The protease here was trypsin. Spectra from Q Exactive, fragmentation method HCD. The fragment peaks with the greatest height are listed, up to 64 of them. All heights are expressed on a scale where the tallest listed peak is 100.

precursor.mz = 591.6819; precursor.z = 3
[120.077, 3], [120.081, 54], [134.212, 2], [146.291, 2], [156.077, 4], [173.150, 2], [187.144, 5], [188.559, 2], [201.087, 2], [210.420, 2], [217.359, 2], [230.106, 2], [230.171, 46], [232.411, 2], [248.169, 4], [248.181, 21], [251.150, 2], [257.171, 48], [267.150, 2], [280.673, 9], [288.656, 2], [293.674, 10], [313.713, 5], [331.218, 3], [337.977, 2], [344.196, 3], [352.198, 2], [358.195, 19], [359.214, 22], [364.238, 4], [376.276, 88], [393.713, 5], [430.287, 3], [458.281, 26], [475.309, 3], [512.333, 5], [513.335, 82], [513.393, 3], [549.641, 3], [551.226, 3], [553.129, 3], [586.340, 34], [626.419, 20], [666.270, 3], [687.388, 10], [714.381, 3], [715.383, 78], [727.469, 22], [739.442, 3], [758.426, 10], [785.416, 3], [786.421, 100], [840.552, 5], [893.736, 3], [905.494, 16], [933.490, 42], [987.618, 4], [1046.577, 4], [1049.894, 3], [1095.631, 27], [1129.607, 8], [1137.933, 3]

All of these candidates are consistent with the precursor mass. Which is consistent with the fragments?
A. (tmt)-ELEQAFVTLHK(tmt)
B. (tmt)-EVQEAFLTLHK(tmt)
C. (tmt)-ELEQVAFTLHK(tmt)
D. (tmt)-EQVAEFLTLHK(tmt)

(B)
How many b and y ions does each candidate match? 9 for A, 16 for B, 9 for C and 14 for D.

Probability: 0.99
Interpreted peaks: 120.08 (immonium F), 201.09 (int. EA), 230.17 (whole tag), 251.15 (int. LH), 257.17 (y2++), 313.71 (y3++), 331.22 (a1), 352.20 (int. TLH), 359.21 (b1), 364.24 (y4++), 376.28 (y1), 430.29 (a2), 458.28 (b2), 513.34 (y2), 586.34 (b3), 626.42 (y3), 687.39 (a4), 715.38 (b4), 727.47 (y4), 758.43 (a5), 786.42 (b5), 840.55 (y5), 905.49 (a6), 933.49 (b6), 987.62 (y6), 1046.58 (b7), 1129.61 (b8-H2O)